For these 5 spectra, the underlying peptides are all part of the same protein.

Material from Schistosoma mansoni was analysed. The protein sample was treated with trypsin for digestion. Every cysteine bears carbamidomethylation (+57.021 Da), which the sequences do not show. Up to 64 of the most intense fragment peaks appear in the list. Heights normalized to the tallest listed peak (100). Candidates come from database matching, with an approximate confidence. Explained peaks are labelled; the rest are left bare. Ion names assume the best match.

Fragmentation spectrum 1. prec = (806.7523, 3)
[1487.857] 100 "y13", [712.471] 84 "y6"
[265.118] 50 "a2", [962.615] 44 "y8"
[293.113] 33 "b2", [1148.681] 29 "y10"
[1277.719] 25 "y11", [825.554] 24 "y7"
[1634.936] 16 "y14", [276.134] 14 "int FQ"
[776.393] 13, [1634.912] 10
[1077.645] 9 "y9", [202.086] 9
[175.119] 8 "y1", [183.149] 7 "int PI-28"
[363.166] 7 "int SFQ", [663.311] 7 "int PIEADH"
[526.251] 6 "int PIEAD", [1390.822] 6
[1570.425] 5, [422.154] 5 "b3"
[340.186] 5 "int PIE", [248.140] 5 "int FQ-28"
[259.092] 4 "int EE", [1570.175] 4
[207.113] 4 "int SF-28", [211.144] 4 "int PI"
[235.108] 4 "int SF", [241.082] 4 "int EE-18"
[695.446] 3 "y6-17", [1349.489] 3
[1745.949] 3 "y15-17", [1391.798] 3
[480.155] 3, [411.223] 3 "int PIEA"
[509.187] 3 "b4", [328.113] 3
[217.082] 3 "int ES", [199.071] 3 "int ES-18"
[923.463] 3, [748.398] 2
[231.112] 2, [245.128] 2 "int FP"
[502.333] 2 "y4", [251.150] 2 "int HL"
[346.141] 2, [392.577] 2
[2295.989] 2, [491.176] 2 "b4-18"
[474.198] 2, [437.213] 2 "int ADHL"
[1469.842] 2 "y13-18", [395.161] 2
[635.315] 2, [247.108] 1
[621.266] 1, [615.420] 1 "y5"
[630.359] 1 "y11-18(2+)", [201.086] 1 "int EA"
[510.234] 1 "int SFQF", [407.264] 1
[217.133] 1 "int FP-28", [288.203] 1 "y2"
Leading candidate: YEESFQFPIEADHLPLTILR (confidence 0.99)

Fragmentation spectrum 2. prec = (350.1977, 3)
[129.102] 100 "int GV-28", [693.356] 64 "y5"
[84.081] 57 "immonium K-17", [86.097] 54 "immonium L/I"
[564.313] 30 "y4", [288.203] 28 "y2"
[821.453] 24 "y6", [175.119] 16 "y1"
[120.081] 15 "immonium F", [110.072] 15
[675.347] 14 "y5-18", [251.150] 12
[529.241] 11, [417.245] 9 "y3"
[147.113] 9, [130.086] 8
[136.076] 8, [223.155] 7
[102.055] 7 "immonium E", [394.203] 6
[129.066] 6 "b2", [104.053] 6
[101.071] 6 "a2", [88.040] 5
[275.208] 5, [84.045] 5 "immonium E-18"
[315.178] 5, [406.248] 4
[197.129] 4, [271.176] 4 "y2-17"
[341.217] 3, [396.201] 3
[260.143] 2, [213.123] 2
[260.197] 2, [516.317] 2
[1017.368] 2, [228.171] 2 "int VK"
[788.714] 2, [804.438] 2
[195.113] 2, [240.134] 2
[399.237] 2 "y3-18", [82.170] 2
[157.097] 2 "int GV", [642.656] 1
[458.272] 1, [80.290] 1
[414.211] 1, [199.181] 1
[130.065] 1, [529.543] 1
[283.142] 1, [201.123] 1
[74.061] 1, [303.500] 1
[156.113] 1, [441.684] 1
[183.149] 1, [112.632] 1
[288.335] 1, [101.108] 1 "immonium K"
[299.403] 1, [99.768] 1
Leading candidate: AGVKEFELR (confidence 0.99)

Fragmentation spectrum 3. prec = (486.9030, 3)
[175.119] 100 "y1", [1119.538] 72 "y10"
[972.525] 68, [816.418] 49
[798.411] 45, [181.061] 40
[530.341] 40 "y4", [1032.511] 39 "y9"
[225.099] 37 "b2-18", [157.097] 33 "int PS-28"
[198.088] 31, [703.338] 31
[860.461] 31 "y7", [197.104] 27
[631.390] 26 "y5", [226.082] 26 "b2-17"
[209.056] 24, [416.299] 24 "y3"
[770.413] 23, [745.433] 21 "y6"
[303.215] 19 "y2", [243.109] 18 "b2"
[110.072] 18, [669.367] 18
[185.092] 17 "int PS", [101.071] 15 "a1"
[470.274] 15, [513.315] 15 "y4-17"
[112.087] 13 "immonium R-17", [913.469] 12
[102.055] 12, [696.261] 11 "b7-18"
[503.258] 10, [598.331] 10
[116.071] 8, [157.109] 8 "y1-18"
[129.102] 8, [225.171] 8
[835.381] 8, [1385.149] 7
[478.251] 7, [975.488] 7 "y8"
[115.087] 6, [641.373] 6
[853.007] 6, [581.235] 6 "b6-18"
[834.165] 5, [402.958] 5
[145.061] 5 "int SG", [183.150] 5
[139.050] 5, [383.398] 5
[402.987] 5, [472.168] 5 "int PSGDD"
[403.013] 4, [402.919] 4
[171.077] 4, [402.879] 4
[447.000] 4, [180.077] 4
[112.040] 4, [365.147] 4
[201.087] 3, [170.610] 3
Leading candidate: QNPSGDDNTNIKR (confidence 0.99)
Probable co-eluting peptide: LRAEQEAR (2+), giving b4 470.274, y4 503.258, b5 598.331, y6 703.338, b7 798.411

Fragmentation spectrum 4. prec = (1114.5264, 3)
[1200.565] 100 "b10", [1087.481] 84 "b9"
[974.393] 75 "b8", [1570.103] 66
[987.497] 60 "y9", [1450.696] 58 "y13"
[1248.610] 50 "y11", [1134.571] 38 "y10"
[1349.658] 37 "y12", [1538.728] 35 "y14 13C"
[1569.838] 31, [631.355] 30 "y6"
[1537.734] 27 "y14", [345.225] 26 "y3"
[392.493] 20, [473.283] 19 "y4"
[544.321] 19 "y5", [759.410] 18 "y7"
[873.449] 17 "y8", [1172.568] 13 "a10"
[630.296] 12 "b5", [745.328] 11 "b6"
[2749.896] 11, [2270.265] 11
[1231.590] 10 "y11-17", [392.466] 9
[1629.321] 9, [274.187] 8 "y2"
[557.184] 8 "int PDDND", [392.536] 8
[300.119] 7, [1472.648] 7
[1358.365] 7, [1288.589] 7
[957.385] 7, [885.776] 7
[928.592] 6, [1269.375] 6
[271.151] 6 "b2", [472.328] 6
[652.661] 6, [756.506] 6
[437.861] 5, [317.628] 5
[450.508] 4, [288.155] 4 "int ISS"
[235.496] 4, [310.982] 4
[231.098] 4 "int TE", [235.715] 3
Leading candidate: NRFPDDNDIISSTESLSTTNFNNQSAQAVR (confidence 0.99)

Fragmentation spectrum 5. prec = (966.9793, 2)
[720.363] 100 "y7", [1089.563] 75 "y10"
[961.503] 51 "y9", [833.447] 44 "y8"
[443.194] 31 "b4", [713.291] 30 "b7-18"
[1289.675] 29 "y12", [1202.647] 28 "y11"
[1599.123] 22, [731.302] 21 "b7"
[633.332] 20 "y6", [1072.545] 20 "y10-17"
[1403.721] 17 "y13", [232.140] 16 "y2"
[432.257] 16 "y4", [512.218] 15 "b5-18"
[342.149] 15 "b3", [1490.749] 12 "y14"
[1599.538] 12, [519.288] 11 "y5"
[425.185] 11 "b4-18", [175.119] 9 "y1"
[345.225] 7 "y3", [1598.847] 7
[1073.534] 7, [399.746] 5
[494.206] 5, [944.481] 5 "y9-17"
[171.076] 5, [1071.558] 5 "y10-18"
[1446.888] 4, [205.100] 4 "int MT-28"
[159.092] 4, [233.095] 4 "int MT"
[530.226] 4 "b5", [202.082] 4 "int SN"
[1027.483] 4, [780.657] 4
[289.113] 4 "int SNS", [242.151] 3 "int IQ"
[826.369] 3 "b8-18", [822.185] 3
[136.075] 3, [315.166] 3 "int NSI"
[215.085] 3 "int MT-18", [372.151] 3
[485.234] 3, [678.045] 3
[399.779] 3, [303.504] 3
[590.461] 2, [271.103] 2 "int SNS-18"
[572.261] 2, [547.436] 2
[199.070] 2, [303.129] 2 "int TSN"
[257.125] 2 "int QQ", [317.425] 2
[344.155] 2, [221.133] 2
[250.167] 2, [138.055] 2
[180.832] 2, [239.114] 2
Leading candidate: (pyro)-QVMTSNSIQQISNSSLGR (confidence 0.99)

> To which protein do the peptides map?
C2 domain-containing protein (A0A5K4F3F5).

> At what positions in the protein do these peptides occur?
AGVKEFELR (201-209), QNPSGDDNTNIKR (572-584), NRFPDDNDIISSTESLSTTNFNNQSAQAVR (616-645), QVMTSNSIQQISNSSLGR (646-663), YEESFQFPIEADHLPLTILR (729-748).

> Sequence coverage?
11%, that is 90 of 796 residues.